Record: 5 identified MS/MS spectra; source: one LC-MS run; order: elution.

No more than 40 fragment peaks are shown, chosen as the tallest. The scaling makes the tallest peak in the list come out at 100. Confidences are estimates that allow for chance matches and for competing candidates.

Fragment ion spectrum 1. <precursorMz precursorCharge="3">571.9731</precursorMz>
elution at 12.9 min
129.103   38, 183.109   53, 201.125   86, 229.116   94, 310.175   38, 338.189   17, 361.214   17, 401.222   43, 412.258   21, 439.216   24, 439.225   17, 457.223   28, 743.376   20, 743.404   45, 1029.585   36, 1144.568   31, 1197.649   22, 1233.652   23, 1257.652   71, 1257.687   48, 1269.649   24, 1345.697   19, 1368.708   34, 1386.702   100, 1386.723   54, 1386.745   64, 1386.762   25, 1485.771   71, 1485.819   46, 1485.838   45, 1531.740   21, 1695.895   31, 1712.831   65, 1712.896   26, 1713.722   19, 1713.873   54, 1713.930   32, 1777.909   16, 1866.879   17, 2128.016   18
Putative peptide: EVVEIDGKQVQQKDV (90%)
Modified residues: none
Molecular formula: C73H124N20O27
Share of listed intensity explained: 39%
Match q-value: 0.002
Order not fixed by the main ion series: E1-V2, G7-Q12, K13-V15
What each peak is: 201.125 [a2], 229.116 [b2], 310.175 [b3-H2O], 361.214 [y3], 439.216 [b4-H2O], 457.223 [b4], 743.404 [y13^2], 1029.585 [y9], 1144.568 [y10], 1257.687 [y11], 1368.708 [y12-H2O], 1386.723 [y12], 1485.771 [y13]

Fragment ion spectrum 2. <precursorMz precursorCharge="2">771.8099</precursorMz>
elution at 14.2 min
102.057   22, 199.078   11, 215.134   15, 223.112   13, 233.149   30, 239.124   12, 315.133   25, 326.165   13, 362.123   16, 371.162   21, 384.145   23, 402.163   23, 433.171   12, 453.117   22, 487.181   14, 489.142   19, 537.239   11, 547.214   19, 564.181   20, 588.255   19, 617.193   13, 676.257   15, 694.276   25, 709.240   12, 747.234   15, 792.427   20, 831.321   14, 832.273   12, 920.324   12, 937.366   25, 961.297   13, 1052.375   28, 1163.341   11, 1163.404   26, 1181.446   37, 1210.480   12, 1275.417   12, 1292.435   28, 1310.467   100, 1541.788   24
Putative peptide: NAESYENEDEELT (99%)
Modified residues: none
Molecular formula: C62H91N15O31
Share of listed intensity explained: 61%
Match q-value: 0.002
Order not fixed by the main ion series: N1-E3, Y5-E6, N7-E8, L12-T13
What each peak is: 102.057 [y1-H2O], 215.134 [y2-H2O], 233.149 [y2], 315.133 [b3], 384.145 [b4-H2O], 402.163 [b4], 547.214 [b5-H2O], 588.255 [y5-H2O], 676.257 [b6-H2O], 694.276 [b6], 831.321 [y7-H2O], 920.324 [b8-NH3], 937.366 [b8], 1052.375 [b9], 1163.404 [b10-H2O], 1181.446 [b10], 1210.480 [y10-H2O], 1292.435 [b11-H2O], 1310.467 [b11]

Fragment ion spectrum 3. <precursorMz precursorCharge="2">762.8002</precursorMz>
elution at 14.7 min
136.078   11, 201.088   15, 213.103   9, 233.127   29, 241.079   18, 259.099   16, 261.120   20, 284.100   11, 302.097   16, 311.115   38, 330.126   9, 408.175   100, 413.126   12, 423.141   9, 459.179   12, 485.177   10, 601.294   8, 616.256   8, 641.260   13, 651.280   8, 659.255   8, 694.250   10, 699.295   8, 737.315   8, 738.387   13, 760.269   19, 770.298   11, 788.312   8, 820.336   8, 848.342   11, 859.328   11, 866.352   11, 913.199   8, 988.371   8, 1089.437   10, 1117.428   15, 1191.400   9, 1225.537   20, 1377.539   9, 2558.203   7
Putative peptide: GDEVEEEAEEPYE (99%)
Modified residues: none
Molecular formula: C63H89N13O31
Share of listed intensity explained: 64%
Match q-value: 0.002
Order not fixed by the main ion series: G1-E3, V4-E6
What each peak is: 136.078 [Y immonium], 201.088 [int(EA)], 233.127 [int(PY-CO)], 261.120 [int(PY)], 302.097 [b3], 311.115 [y2], 330.126 [int(EEA)], 408.175 [y3], 459.179 [int(EEEA)], 641.260 [b6-H2O], 659.255 [b6], 737.315 [y6], 770.298 [b7-H2O], 788.312 [b7], 848.342 [y7-H2O], 859.328 [b8], 866.352 [y7], 988.371 [b9], 1089.437 [a10], 1117.428 [b10], 1377.539 [b12]

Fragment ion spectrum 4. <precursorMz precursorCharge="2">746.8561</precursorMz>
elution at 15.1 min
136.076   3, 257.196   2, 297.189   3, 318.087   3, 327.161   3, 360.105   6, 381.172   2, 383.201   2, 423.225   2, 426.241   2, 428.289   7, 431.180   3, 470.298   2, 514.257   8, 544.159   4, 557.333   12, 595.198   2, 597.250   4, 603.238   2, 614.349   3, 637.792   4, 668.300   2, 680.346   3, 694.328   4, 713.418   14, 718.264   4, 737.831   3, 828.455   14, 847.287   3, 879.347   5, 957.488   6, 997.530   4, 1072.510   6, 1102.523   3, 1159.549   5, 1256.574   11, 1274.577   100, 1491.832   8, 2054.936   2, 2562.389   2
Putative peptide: KSVIEGVDEDSDIS (99%)
Modified residues: none
Molecular formula: C61H101N15O28
Share of listed intensity explained: 73%
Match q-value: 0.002
Order not fixed by the main ion series: K1-I4
What each peak is: 297.189 [b3-H2O], 360.105 [int(DED)], 428.289 [b4], 431.180 [int(DSDI)], 557.333 [b5], 614.349 [b6], 637.792 [b12^2], 694.328 [b13^2], 713.418 [b7], 737.831 [prec-H2O^2], 828.455 [b8], 879.347 [y8], 957.488 [b9], 1072.510 [b10], 1159.549 [b11], 1256.574 [b12-H2O], 1274.577 [b12]

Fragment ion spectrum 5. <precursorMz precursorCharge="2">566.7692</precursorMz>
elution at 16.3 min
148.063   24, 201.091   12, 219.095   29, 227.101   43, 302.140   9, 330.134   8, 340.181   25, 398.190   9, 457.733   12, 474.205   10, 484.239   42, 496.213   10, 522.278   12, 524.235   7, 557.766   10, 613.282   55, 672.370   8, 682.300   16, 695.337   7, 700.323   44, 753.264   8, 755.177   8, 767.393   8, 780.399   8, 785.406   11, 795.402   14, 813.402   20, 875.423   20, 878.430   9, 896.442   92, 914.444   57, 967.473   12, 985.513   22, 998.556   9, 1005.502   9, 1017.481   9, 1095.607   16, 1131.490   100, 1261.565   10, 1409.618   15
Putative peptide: PELSGESLTAE (99%)
Modified residues: none
Molecular formula: C47H77N11O21
Share of listed intensity explained: 64%
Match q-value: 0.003
Order not fixed by the main ion series: P1-E2, S4-G5
What each peak is: 148.063 [y1], 201.091 [y2-H2O], 219.095 [y2], 227.101 [b2], 302.140 [y3-H2O], 340.181 [b3], 484.239 [b5], 557.766 [prec-H2O^2], 613.282 [b6], 682.300 [b7-H2O], 700.323 [b7], 785.406 [a8], 795.402 [b8-H2O], 813.402 [b8], 896.442 [b9-H2O], 914.444 [b9], 967.473 [b10-H2O], 985.513 [b10], 1017.481 [y10-H2O]

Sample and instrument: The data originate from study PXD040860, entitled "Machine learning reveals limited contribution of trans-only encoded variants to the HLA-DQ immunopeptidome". Sample origin: Homo sapiens. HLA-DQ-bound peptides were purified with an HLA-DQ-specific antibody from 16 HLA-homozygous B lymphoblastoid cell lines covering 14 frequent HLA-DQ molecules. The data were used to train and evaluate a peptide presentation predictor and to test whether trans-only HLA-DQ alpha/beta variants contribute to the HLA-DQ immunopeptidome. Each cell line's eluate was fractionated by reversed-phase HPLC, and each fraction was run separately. Sample conditions: run type: fraction series; strain: IHW09023; material: HLA-homozygous B lymphoblastoid cells; medium: RPMI with 15% fetal bovine serum and sodium pyruvate; extract: HLA-DQ-bound peptides (SPVL3 antibody affinity eluate); fraction: RP-HPLC fraction 18. The workflow contained no protease digestion step. Instrument: TripleTOF 5600.